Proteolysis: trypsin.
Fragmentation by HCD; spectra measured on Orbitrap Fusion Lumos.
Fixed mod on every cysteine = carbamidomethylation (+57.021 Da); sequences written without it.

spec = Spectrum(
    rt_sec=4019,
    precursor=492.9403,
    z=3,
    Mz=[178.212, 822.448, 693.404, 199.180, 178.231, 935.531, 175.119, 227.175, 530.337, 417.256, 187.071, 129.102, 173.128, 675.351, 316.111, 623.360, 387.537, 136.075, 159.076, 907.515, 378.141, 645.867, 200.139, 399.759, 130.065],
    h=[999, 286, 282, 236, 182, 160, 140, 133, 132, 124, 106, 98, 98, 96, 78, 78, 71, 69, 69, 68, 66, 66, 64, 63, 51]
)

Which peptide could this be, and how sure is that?
LLGEEIEYLK[+114.0429]R
Estimated confidence: 99%
Could also be: none

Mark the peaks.
136.075: imm Y, 159.076: int. GE-28, 175.119: y1, 187.071: int. GE, 199.180: a2, 227.175: b2, 417.256: y2, 530.337: y3, 693.404: y4, 822.448: y5, 935.531: y6

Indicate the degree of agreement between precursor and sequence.
The calculated m/z equals 492.9401; accordingly, the error equals +0.5 ppm.

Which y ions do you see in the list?
y1, y2, y3, y4, y5 and y6.

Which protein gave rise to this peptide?
Outer kinetochore KNL1 complex subunit KNL1 (KNL1, Q8NG31), residues 2238 to 2248.